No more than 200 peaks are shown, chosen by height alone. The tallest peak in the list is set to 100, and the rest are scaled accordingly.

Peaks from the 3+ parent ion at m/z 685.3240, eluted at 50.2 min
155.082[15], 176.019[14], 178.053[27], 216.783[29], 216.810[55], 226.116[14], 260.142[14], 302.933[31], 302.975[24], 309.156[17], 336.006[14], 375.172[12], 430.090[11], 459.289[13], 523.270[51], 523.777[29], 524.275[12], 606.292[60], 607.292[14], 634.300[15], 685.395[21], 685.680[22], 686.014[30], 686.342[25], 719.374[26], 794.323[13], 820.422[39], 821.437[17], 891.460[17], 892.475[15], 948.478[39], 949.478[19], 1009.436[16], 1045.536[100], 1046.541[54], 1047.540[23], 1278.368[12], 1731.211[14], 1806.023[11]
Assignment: MKC[Carbamidomethyl]TLC[Carbamidomethyl]SQPGATIGC[Carbamidomethyl]EIK
Estimated confidence: 0.99
Monoisotopic mass: 2052.9465 Da
Precursor mass error: +1.8 ppm
Cleavages seen: 8 of 17
From protein: PHD finger protein 6 (PHF6, Q8IWS0)
Organism: Homo sapiens
Measured neutral mass: 2052.950 Da
Interpreted peaks: 606.292 -> y5; 719.374 -> y6; 820.422 -> y7; 891.460 -> y8; 948.478 -> y9; 1045.536 -> y10; 523.270 -> y10(2+); 260.142 -> b2; 634.300 -> b5; 1009.436 -> b8; 155.082 -> int. PG; 226.116 -> int. QP; 375.172 -> int. C[Carbamidomethyl]TL; 607.292 -> y5 isotope; 949.478 -> y9 isotope; 1046.541 -> y10 isotope; 1047.540 -> y10 2nd isotope

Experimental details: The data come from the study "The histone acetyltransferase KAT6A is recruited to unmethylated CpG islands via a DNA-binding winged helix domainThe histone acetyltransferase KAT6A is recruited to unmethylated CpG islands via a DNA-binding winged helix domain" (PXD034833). The origin of the sample is Homo sapiens. Digestion enzyme: trypsin. The spectra come from Q Exactive HF, and fragmentation was by HCD.